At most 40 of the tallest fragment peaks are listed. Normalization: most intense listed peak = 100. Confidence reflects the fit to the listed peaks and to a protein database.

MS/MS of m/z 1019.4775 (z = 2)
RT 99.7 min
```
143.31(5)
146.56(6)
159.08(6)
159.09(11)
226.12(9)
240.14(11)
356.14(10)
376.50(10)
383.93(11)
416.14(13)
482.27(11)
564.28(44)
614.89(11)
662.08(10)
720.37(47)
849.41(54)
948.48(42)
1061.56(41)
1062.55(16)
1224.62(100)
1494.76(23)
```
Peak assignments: 564.28 -> y5+, 720.37 -> y7+, 849.41 -> y8+, 948.48 -> y9+, 1061.56 -> y10+, 1224.62 -> y11+, 1494.76 -> y14+, 416.14 -> b4+, 159.08 -> a2+
Possible identities: {"ADNDQGNVYLVEGVC(+57.02)GSLK": "90%"}
Molecular formula: C85H136N24O32S | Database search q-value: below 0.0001 | Order not fixed by the main ion series: A1-D4, G6-V8, G13-V14, C15-K19

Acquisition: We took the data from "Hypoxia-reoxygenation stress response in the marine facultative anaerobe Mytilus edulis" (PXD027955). In terms of species, the sample is from Mytilus edulis. Sample details: material: digestive gland mitochondria; extract: phosphoprotein enrichment; treatment: hypoxia-reoxygenation (10 min anoxia, 15 min reoxygenation). The digestion used trypsin. Acquisition instrument: Q Exactive.